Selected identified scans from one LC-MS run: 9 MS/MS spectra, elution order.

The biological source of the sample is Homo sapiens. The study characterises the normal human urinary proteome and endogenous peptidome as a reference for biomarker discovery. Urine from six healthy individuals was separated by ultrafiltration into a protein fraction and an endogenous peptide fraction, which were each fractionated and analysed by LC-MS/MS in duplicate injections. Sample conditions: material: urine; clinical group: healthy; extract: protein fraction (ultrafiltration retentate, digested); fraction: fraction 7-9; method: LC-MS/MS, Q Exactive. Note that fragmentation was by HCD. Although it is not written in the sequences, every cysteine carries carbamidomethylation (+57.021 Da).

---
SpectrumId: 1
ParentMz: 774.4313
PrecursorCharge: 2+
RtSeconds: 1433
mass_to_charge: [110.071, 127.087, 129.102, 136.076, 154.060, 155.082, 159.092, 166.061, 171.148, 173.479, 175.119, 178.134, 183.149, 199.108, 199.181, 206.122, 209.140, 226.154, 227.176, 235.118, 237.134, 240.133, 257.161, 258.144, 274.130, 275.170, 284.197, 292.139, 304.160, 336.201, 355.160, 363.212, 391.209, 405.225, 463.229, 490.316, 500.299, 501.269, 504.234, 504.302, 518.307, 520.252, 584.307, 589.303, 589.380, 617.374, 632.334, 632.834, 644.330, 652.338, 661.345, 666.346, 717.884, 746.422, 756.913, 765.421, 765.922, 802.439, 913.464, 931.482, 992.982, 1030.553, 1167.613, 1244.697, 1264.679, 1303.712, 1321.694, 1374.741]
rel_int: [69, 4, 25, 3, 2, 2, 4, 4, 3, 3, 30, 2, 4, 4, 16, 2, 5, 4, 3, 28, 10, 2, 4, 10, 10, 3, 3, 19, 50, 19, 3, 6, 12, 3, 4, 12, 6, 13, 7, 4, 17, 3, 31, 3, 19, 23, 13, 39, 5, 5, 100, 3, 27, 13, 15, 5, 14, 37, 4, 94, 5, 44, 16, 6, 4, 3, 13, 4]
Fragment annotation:
y1 +R	175.119
y2 +E	304.160
y4 +AE	504.234
y5 +K	632.334
y7 +GL	802.439
y8 +E	931.482
y9 +V	1030.553
y10 +H	1167.613
y10++	584.307
y11 +P	1264.679
y11++	632.834
y12 +G	1321.694
y12++	661.345
y13++ +L	717.884
b2 +LL	227.176
b3 +G	284.197
b5 +PH	518.307
b6 +V	617.374
b7 +E	746.422
b12	1244.697
y8-H2O	913.464
y12-H2O++	652.338
b5-H2O	500.299
a2	199.181
a5	490.316
a6	589.380
precursor-H2O++	765.421
precursor-NH3++	765.922
internal-GP-CO	127.087
internal-GP	155.082
internal-HV-CO	209.140
internal-PH	235.118
internal-HV	237.134
internal-GPH	292.139
internal-GPHV	391.209
internal-LGPH	405.225
internal-PHVE	463.229
internal-PHVEG	520.252
immonium H	110.071
Top candidate: LLGPHVEGLKAEER
ID confidence: 99%
Modifications: none
Error: +0.8 ppm
Matched intensity: 82%
Measured neutral mass: 1546.848 Da

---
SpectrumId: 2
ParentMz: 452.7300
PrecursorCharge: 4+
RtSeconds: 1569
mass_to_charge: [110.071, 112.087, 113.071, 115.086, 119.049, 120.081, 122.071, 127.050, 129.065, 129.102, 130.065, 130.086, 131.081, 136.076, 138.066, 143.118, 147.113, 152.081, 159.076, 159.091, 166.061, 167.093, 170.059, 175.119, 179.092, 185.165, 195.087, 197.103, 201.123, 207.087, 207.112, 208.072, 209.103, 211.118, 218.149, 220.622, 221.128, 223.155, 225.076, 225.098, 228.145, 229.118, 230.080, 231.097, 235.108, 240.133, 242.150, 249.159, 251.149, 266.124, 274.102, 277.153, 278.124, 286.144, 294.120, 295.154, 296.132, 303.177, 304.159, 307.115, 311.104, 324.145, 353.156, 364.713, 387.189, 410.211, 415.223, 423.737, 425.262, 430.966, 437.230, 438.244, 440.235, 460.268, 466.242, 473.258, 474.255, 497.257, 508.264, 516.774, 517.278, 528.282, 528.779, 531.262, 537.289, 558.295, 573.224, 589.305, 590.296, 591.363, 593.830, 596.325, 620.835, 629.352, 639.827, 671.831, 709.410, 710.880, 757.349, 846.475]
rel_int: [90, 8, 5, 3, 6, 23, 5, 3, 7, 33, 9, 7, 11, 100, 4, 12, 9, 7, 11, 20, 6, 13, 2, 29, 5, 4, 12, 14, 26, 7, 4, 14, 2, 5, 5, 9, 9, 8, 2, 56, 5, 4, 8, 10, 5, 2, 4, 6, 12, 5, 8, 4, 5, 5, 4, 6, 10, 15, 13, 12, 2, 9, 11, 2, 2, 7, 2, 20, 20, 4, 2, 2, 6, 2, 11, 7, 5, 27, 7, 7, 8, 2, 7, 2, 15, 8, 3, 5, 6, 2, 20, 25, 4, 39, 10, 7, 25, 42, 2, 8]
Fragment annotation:
y1 +R	175.119
y2 +Q	303.177
y3 +H	440.235
y3++	220.622
y4 +G	497.257
y5 +V	596.325
y6 +L	709.410
y7 +H	846.475
y7++	423.737
y8++ +W	516.774
y9++ +M(+15.99)	590.296
y10++ +Y	671.831
y14++++	430.966
b2 +SH	225.098
b3 +A	296.132
b4 +G	353.156
b5 +L	466.242
y7-NH3++	415.223
y8-NH3++	508.264
y9-CH4SO++	558.295
y10-CH4SO++	639.827
b2-H2O	207.087
b3-H2O	278.124
a2	197.103
a5	438.244
internal-AG	129.065
internal-GH-CO	167.093
internal-GH	195.087
internal-HA	209.103
internal-HL-CO	223.155
internal-AGL	242.150
internal-LY-CO	249.159
internal-HL	251.149
internal-HQ	266.124
internal-LY	277.153
internal-YM(+15.99)	311.104
internal-WH	324.145
internal-WHL	437.230
immonium H	110.071
immonium R-NH3	112.087
immonium Y	136.076
immonium W	159.091
y8++ M+1	517.278
Top candidate: SHAGLYM(+15.99)WHLVGHQR
ID confidence: 90%
Modifications: oxidation on M7
Error: +9.5 ppm
Matched intensity: 56%
Measured neutral mass: 1806.891 Da

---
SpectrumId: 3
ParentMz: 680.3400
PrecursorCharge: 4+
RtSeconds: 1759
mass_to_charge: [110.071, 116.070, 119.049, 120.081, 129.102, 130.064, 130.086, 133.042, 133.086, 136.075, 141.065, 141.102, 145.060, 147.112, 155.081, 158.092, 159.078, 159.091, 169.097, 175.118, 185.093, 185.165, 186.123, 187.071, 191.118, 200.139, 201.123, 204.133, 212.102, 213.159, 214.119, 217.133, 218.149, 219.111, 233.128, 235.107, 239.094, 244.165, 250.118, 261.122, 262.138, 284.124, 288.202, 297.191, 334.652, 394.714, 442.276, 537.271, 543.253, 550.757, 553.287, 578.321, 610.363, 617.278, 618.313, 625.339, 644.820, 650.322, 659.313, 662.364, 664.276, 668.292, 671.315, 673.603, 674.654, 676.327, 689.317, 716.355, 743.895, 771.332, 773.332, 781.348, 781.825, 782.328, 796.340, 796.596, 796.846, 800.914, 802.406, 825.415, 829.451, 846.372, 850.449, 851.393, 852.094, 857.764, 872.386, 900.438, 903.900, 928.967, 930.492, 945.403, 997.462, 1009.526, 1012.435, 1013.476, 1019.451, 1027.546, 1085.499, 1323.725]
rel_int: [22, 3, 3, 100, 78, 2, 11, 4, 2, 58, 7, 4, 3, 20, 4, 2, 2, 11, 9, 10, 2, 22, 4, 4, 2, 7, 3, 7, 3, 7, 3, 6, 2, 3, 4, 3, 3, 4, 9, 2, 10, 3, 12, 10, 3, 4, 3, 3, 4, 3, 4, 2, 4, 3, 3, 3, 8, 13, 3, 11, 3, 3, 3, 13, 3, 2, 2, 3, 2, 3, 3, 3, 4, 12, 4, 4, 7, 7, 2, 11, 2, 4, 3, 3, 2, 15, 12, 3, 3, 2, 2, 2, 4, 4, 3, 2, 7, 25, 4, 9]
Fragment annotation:
y1 +K	147.112
y2 +D	262.138
y5 +YYK	716.355
y6 +L	829.451
y7 +T	930.492
y8 +P	1027.546
y9++ +K	578.321
y11 +PA	1323.725
y11++	662.364
y12++ +Y	743.895
y13++ +N	800.914
y14++ +V	850.449
y21+++	825.415
y22+++ +P	857.764
b8	872.386
b9 +F	1019.451
y1-H2O	129.102
y1-NH3	130.086
y8-H2O	1009.526
b10-H2O++	550.757
b12-H2O++	689.317
a2	217.133
internal-PA-CO	141.102
internal-PA	169.097
internal-PS	185.093
internal-VN-CO	186.123
internal-AK	200.139
internal-VN	214.119
internal-YP-CO	233.128
internal-YP	261.122
internal-PAK	297.191
immonium F	120.081
immonium Y	136.075
Top candidate: FPSRPDN(+0.98)GFVNYPAKPTLYYKDK
ID confidence: 90%
Modifications: deamidation on N7
Error: -6.6 ppm
Matched intensity: 58%
Measured neutral mass: 2717.331 Da

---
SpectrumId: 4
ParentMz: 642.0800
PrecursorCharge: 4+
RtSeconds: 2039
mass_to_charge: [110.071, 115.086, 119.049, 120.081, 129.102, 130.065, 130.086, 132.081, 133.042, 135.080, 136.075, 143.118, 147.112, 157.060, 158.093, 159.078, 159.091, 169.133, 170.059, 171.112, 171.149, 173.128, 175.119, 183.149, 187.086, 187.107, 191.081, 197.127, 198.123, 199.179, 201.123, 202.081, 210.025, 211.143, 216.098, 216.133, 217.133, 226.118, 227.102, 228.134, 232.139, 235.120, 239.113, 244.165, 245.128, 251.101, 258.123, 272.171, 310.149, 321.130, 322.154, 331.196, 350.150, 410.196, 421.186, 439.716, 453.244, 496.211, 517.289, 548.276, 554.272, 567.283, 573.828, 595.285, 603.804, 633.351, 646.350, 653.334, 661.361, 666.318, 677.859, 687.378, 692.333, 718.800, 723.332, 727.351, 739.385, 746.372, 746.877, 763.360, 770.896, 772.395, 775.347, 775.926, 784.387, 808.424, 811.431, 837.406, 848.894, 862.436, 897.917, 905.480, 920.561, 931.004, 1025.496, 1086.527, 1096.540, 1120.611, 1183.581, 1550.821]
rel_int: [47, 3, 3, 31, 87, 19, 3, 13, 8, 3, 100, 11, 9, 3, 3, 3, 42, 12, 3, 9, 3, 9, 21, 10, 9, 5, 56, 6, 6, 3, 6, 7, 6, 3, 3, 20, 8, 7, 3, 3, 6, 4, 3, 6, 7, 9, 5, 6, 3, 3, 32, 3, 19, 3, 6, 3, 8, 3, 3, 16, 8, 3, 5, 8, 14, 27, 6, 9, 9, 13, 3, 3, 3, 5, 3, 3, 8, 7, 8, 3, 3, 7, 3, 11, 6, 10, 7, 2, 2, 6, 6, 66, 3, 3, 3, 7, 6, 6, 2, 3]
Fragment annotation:
y1 +R	175.119
y5	548.276
y6 +L	661.361
y7 +F	808.424
y8 +P	905.480
y8++	453.244
y9++ +K	517.289
y10 +S	1120.611
y12++ +YA	677.859
y14 +PV	1550.821
y14++	775.926
y15++ +A	811.431
y21+++	739.385
b2 +YW	350.150
b3 +A	421.186
b13++	723.332
b15+++ +SK	554.272
y1-NH3	158.093
a2	322.154
internal-AV-CO	143.118
internal-AS	159.078
internal-PV-CO	169.133
internal-AV	171.112
internal-PV	197.127
internal-SK-H2O	198.123
internal-SQ	216.098
internal-SK	216.133
internal-PF-CO	217.133
internal-TH	239.113
internal-PF	245.128
internal-WA	258.123
internal-ATH	310.149
internal-PVYASK	646.350
immonium H	110.071
immonium F	120.081
immonium Y	136.075
immonium W	159.091
Top candidate: YWAVDATHAPVYASKPFLGTSQR
ID confidence: 99%
Modifications: none
Error: +3.8 ppm
Matched intensity: 53%
Measured neutral mass: 2564.291 Da

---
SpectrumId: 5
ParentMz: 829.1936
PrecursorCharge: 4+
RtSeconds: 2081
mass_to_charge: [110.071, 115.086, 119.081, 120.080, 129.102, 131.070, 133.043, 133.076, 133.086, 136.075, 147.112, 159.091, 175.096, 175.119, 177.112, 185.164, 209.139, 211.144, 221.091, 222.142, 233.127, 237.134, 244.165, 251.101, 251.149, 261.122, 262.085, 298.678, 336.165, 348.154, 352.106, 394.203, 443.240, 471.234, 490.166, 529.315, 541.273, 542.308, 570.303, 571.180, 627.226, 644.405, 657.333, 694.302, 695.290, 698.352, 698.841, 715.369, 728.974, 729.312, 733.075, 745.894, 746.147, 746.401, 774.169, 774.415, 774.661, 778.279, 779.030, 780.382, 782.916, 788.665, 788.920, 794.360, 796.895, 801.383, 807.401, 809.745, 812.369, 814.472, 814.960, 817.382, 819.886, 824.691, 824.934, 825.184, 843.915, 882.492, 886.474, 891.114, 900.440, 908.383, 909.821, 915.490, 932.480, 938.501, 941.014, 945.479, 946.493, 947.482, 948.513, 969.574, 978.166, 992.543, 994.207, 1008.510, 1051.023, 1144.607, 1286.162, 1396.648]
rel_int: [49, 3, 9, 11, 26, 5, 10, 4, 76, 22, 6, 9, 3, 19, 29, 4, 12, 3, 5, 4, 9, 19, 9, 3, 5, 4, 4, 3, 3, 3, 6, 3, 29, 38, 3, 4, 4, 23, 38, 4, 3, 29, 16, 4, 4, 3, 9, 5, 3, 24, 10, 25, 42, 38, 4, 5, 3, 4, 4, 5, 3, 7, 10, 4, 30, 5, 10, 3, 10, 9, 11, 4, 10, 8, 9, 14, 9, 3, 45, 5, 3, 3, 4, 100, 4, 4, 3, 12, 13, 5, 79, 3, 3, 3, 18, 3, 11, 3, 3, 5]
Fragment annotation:
y1 +R	175.119
y6	644.405
y9 +PLD	969.574
y10++ +N	542.308
y15++	814.472
y18++ +VEQ	992.543
y20+++ +GR	733.075
y24+++	886.474
y25+++ +S	915.490
y26+++ +V	948.513
y27+++ +H	994.207
y27++++	745.894
y28++++ +L	774.169
b2 +YG	221.091
b4 +LH	471.234
b5 +V	570.303
b6 +S	657.333
b13++	715.369
b15++ +EQ	843.915
b8-H2O	807.401
a4	443.240
precursor-H2O++++	824.691
precursor-NH3++++	824.934
internal-HV-CO	209.139
internal-PL	211.144
internal-HV	237.134
internal-LH	251.149
immonium H	110.071
immonium Y	136.075
y27++++ M+1	746.147
y27++++ M+2	746.401
y28++++ M+1	774.415
y28++++ M+2	774.661
precursor-NH3++++ M+1	825.184
Top candidate: YGLHVSPAYEGRVEQPPPPRNPLDGSVLLR
ID confidence: 90%
Modifications: none
Error: +2.6 ppm
Matched intensity: 59%
Measured neutral mass: 3312.745 Da

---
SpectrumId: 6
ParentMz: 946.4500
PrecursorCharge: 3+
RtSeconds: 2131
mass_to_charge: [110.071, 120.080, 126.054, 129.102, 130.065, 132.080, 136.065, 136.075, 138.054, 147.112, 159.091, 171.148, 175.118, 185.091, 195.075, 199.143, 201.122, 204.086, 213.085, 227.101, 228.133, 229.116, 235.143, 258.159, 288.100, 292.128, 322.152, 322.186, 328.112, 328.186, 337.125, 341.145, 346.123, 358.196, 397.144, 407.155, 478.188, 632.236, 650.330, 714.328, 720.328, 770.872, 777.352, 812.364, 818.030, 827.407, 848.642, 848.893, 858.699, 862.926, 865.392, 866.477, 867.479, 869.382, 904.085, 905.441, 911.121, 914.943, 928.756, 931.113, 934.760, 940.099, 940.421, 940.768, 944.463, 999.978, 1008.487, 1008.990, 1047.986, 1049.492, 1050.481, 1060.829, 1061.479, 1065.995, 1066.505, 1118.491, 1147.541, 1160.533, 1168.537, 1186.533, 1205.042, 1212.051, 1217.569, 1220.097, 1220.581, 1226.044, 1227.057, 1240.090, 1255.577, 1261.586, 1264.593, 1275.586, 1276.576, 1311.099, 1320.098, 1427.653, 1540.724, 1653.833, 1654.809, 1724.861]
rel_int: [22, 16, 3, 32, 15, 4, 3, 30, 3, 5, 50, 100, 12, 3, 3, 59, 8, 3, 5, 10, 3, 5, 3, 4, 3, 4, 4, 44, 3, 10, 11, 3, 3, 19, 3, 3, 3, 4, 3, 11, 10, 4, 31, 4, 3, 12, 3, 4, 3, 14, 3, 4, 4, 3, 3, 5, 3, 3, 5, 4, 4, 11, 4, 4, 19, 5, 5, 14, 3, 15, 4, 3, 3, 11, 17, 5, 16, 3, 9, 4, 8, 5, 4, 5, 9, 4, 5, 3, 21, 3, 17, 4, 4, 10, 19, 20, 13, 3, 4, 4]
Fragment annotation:
y1 +R	175.118
y2 +F	322.186
y6	720.328
y7 +G	777.352
y8 +K	905.441
y10 +GS	1049.492
y12 +SQ	1264.593
y13 +Y	1427.653
y13++	714.328
y14 +L	1540.724
y14++	770.872
y15 +L	1653.833
y15++	827.407
y16 +A	1724.861
y16++	862.926
y17++ +Y	944.463
y18++ +Q	1008.487
y19++ +D	1065.995
y20++ +Y	1147.541
y21++ +D	1205.042
y22++ +T	1255.577
y23++ +E	1320.098
b2 +VV	199.143
b3 +E	328.186
y11-NH3	1160.533
y18-NH3++	999.978
y23-H2O++	1311.099
b19-H2O++	1050.481
a2	171.148
precursor-NH3+++	940.768
internal-VE-CO	201.122
internal-VE	229.116
internal-QY	292.128
internal-ETD-H2O	328.112
internal-GPGE	341.145
internal-ETD	346.123
internal-YDQ	407.155
internal-DQYA	478.188
immonium F	120.080
immonium Y	136.075
y19++ M+1	1066.505
Top candidate: VVETDYDQYALLYSQGSKGPGEDFR
ID confidence: 99%
Modifications: none
Error: +3.2 ppm
Matched intensity: 62%
Measured neutral mass: 2836.328 Da

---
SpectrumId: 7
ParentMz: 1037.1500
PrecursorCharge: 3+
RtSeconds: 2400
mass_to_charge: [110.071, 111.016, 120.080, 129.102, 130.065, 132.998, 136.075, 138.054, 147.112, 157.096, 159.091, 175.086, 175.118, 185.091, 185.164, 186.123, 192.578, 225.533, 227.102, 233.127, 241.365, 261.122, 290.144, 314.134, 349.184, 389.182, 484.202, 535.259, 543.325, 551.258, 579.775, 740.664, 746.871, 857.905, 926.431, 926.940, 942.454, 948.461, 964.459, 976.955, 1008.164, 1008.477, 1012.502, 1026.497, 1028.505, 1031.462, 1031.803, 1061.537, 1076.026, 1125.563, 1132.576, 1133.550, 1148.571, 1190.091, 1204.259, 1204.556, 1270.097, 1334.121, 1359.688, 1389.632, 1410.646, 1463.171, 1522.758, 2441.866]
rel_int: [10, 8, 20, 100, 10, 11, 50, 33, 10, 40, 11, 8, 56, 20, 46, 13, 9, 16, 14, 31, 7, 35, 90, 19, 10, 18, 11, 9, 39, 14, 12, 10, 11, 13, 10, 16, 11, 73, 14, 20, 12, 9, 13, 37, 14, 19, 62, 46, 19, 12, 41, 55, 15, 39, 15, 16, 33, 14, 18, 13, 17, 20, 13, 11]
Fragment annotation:
y1 +R	175.118
y2 +D	290.144
y9++	551.258
y10++ +G	579.775
y14++	857.905
y15++ +H	926.431
y16++ +T	976.955
y17++ +V	1026.497
y18++ +V	1076.026
y19++ +D	1133.550
y20++ +L	1190.091
y21++ +C	1270.097
y22++ +Q	1334.121
y24++ +EE	1463.171
b2 +SP	185.091
b3 +E	314.134
b24++	1410.646
y23-H2O++	1389.632
a2	157.096
precursor-NH3+++	1031.462
internal-PEEQ	484.202
immonium H	110.071
immonium W	159.091
y15++ M+1	926.940
precursor-NH3+++ M+1	1031.803
Top candidate: SPEEQCLDVVTHWIQEGEEGRPKDDR
ID confidence: 99%
Modifications: only the fixed ones
Error: +2.4 ppm
Matched intensity: 44%
Measured neutral mass: 3108.428 Da

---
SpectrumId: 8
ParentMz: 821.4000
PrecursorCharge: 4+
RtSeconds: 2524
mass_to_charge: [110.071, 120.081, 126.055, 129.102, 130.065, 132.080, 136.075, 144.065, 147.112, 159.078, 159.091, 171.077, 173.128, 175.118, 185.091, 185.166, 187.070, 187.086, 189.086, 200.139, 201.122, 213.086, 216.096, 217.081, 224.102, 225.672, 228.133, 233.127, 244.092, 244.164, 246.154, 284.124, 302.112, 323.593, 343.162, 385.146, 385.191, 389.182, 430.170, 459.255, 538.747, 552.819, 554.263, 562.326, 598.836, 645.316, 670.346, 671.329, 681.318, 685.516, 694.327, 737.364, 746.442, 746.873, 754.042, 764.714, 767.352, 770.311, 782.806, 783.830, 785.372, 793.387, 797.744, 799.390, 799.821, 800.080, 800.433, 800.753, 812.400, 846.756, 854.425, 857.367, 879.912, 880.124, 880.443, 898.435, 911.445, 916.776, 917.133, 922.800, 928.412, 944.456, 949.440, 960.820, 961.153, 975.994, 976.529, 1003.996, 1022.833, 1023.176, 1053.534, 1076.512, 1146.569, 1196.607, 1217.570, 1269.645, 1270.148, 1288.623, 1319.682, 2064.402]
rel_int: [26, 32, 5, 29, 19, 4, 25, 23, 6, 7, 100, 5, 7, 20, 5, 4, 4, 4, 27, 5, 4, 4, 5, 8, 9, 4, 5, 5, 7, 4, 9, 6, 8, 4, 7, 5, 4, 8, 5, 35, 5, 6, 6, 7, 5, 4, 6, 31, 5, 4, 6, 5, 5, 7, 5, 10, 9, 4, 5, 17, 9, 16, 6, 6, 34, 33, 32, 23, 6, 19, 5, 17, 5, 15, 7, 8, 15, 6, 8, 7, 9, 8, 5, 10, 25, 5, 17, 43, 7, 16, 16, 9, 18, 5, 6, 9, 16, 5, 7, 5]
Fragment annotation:
y1 +R	175.118
y5	562.326
y7 +AL	746.442
y9 +TE	976.529
y10++ +K	552.819
y16++	911.445
y18++ +GK	1003.996
y19++ +V	1053.534
y20++ +W	1146.569
y20+++	764.714
y21+++ +V	797.744
y22++ +F	1269.645
y22+++	846.756
y25+++ +DQV	960.820
y26+++ +W	1022.833
b2 +DT	217.081
y13-H2O++	737.364
b3-H2O	385.146
a2	189.086
internal-WDQ	430.170
immonium F	120.081
immonium W	159.091
y25+++ M+1	961.153
y26+++ M+1	1023.176
y22++ M+1	1270.148
Top candidate: DTWDQVFVWVGKDSQEEEKTEALTSAKR
ID confidence: 90%
Modifications: none
Error: -4.0 ppm
Matched intensity: 38%
Measured neutral mass: 3281.571 Da

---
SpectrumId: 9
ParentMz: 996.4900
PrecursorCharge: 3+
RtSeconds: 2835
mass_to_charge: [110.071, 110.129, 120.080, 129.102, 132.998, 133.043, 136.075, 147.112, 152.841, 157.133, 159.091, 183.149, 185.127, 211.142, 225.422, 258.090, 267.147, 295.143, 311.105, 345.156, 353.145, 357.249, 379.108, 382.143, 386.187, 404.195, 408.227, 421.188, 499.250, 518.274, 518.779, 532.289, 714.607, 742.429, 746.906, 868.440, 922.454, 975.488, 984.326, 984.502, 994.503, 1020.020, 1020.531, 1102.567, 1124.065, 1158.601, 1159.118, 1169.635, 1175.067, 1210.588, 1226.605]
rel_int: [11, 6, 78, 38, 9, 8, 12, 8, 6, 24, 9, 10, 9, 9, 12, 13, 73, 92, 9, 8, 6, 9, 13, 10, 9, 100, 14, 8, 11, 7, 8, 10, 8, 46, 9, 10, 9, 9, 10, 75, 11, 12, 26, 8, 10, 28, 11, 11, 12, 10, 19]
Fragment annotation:
y1 +K	147.112
y3 +PC	404.195
y4 +K	532.289
y6 +PI	742.429
y8 +HD	994.503
y16++	984.502
y17++ +A	1020.020
y19++ +M(+15.99)Y	1175.067
y20++ +A	1210.588
b2 +FF	295.143
b3 +L	408.227
y1-H2O	129.102
y3-H2O	386.187
y16-H2O++	975.488
a2	267.147
internal-PI-CO	183.149
internal-PI	211.142
internal-PC	258.090
internal-M(+15.99)Y	311.105
internal-LCA	345.156
internal-CAM(+15.99)	379.108
internal-AM(+15.99)Y	382.143
internal-FLC	421.188
immonium H	110.071
immonium F	120.080
immonium C(cam)	133.043
immonium Y	136.075
y17++ M+1	1020.531
Top candidate: FFLCAM(+15.99)YAPICTLEFLHDPIKPCK
ID confidence: 90%
Modifications: oxidation on M6
Error: +7.6 ppm
Matched intensity: 75%
Measured neutral mass: 2986.448 Da